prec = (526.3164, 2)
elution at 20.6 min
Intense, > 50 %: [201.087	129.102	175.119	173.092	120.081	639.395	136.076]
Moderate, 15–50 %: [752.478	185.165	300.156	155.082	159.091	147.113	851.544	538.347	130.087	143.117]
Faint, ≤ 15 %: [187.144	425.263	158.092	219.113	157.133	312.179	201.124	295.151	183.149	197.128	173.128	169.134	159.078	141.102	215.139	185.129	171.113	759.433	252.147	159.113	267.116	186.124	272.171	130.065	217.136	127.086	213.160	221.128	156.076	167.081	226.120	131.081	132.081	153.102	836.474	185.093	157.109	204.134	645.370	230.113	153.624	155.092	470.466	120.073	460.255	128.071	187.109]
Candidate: AEVITLLHR
Conf.: 99%
Chemical formula: C47H82N14O13
Monoisotopic mass: 1050.6186 Da
Share of listed intensity explained: 48%
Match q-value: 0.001
Order not shown by the fragments: A1-E2
Interpreted peaks:
ion	m/z
b2	201.087
y1	175.119
a2	173.092
y5	639.395
y6	752.478
VI-CO internal	185.165
b3	300.156
y7	851.544
y4	538.347
IT-CO internal	187.144
y3	425.263
y1-NH3	158.092
y2	312.179
y2-NH3	295.151
IT-H2O internal	197.128
IT internal	215.139
VI internal	213.160
y1-H2O	157.109

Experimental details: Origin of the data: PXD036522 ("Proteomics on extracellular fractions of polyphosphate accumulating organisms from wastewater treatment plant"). Freeze-dried biomass EPS extracted in 0.1 M NaOH at 80 °C, dialysed; bead beating in B-PER/TEAB, acetone precipitation, DTT/IAA, trypsin, Oasis HLB cleanup; label-free DDA shotgun proteomics on EASY nLC 1200 with Q Exactive Plus. Experimental condition: organism: polyphosphate accumulating organism enrichment (Ca. Accumulibacter, Dechloromonas); material: extracellular polymeric substances of enrichment biomass; treatment: 13C-acetate labelling; medium: mineral medium with acetate and yeast extract; setting: anaerobic-aerobic sequencing batch reactor, end of aerobic phase; extract: alkaline EPS extraction (0.1 M NaOH, 80 °C). The proteins underwent trypsin digestion. Ions fragmented via HCD.